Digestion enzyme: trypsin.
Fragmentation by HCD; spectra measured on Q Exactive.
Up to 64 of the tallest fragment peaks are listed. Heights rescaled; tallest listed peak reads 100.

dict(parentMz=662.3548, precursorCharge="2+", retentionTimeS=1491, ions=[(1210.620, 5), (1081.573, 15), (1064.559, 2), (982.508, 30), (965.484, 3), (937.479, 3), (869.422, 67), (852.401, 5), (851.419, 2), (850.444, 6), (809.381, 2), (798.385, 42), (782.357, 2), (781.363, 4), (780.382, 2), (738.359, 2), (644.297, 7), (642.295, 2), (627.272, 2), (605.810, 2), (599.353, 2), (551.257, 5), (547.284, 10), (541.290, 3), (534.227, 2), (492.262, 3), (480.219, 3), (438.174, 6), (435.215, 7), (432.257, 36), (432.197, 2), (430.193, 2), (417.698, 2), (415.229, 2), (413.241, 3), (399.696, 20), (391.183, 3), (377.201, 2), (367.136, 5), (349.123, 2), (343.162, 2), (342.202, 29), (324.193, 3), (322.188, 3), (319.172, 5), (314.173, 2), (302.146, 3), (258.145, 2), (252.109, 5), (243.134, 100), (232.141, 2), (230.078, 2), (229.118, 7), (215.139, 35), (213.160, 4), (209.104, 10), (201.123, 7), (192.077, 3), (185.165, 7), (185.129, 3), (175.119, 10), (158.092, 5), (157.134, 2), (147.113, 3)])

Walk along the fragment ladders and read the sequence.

Since the precursor at m/z 662.3548 has charge 2+, its neutral mass is 1322.695 Da.

y series, read from the C-terminus, beginning at water plus a proton (19.018):
y1 175.119: +156.101 = R
y2 232.141: +57.022 = G
y3 319.172: +87.031 = S
y4 432.257: +113.085 = L/I
y5 547.284: +115.027 = D
y7 798.385: +251.101 = a gap consistent with H + N
y8 869.422: +71.037 = A
y9 982.508: +113.086 = L/I
y10 1081.573: +99.065 = V
y11 1210.620: +129.047 = E
MH+ - last y ion: 113.08 = L/I

b ions, from the N-terminus, starting at a proton (1.007):
b2 243.134: +242.127 = a gap consistent with E + L/I, or K + N
b3 342.202: +99.068 = V

Together the steps give LEVLA[251.101]DLSGR, with each open stretch written as its mass. I and L are not distinguished.

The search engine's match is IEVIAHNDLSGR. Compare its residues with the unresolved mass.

251.101: HN, 251.102 by calculation
Peptide mass: 1322.694 Da (calculated).

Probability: 99%
Explained peaks: [(243.134, "b2"), (869.422, "y8"), (798.385, "y7"), (432.257, "y4"), (215.139, "a2"), (982.508, "y9"), (342.202, "b3"), (399.696, "y7++"), (1081.573, "y10"), (547.284, "y5"), (175.119, "y1"), (209.104, "internal AH"), (201.123, "internal LS"), (229.118, "internal EV"), (185.165, "internal VI-CO"), (435.215, "y8++"), (644.297, "y6-NH3"), (438.174, "internal AHND"), (252.109, "internal HN"), (319.172, "y3"), (852.401, "y8-NH3"), (367.136, "internal HND"), (158.092, "y1-NH3"), (1210.620, "y11"), (781.363, "y7-NH3"), (213.160, "internal VI"), (322.188, "internal IAH"), (541.290, "y10++"), (413.241, "internal EVIA"), (185.129, "internal IA"), (480.219, "internal HNDL"), (324.193, "b3-H2O"), (302.146, "y3-NH3"), (391.183, "y7-NH3++"), (965.484, "y9-NH3"), (415.229, "y4-NH3"), (230.078, "internal ND"), (343.162, "internal NDL"), (232.141, "y2"), (430.193, "internal NDLS"), (258.145, "internal LSG"), (605.810, "y11++"), (780.382, "y7-H2O"), (157.134, "internal IA-CO"), (851.419, "y8-H2O")]